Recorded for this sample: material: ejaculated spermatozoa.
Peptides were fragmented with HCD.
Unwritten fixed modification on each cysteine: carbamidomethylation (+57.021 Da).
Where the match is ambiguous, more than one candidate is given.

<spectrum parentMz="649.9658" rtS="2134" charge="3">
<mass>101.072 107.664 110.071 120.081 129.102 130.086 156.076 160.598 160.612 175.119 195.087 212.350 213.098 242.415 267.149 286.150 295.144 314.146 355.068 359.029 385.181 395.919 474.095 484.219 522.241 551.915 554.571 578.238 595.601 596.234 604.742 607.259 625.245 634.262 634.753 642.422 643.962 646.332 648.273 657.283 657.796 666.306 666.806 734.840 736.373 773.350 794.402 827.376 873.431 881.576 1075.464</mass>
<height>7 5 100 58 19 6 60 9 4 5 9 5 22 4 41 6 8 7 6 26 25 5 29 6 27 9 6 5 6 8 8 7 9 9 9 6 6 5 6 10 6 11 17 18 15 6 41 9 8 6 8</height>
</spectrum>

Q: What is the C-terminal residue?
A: That is histidine (H).

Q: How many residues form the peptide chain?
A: 18 amino acid residues.

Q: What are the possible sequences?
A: FFGQHGGESQHTIHATGH
Conf.: 0.99

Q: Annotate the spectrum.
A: 101.07 [imm(Q)]; 110.07 [imm(H)]; 120.08 [imm(F)]; 156.08 [y1]; 195.09 [y2-H2O]; 213.10 [y2]; 267.15 [a2]; 295.14 [b2]; 314.15 [y3]; 385.18 [y4]; 522.24 [y5]; 551.92 [y16^3]; 643.96 [parent-H2O^3]; 648.27 [b12-H2O^2]; 657.28 [b12^2]; 657.80 [y13-NH3^2]; 666.31 [y13^2]; 666.81 [y13^2+i]; 734.84 [y14^2]; 736.37 [y7]; 773.35 [b14-H2O^2]; 827.38 [y16^2]; 873.43 [y8]; 1075.46 [b10]